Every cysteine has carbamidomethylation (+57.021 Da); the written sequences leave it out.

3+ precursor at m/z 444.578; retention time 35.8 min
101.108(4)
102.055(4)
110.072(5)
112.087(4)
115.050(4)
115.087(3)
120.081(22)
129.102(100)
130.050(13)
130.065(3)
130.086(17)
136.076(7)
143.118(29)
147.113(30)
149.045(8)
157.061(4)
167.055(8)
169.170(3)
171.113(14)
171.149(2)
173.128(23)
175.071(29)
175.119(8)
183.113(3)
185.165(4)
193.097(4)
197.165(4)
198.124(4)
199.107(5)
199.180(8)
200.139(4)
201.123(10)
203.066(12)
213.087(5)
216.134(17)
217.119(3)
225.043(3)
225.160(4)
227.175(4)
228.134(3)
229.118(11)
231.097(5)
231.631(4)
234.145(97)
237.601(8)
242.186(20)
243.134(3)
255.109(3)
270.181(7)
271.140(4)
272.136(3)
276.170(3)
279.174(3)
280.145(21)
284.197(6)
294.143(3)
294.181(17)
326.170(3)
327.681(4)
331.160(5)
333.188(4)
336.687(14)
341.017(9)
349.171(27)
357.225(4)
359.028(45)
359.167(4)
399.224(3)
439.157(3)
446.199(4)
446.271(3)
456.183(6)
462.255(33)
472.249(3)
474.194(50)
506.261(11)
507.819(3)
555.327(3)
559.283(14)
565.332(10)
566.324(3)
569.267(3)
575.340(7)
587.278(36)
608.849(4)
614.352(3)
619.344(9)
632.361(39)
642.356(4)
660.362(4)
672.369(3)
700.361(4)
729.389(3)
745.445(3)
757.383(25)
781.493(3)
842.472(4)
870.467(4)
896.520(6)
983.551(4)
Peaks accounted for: immonium K at 101.108, immonium R-NH3 at 112.087, y1-H2O at 129.102, y1-NH3 at 130.086, internal LG-CO at 143.118, y1 at 147.113, internal LG at 171.113, a2 at 175.071, internal IL-CO at 199.180, internal LD-CO at 201.123, b2 at 203.066, y2-H2O at 216.134, y2-NH3 at 217.119, internal IL at 227.175, internal LD at 229.118, y4^2 at 231.631, y2 at 234.145, b4^2 at 237.601, internal DR at 272.136, internal ILG at 284.197, b5^2 at 294.143, y3-H2O at 331.160, y3 at 349.171, internal SDR at 359.167, internal GILD at 399.224, a4 at 446.199, b4-H2O at 456.183, y4 at 462.255, internal SDRI at 472.249, b4 at 474.194, y9^2 at 507.819, a5 at 559.283, y10^2 at 565.332, b5-H2O at 569.267, y5 at 575.340, b5 at 587.278, y11^2 at 608.849, y6-H2O at 614.352, y6 at 632.361, a6 at 672.369, b6 at 700.361, a7 at 729.389, y7 at 745.445, b7 at 757.383, a8 at 842.472, b8 at 870.467, b9 at 983.551
Sequences that fit:
- DSDRILGILDSK | firm
Matched intensity: 66%
Cleavages seen: 11 of 11

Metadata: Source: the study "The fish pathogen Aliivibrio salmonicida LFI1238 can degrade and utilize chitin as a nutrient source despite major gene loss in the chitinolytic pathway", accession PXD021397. Sampled organism(s): Aliivibrio salmonicida LFI1238. Proteolytic enzyme: trypsin. MS/MS on Q Exactive, fragmentation by HCD.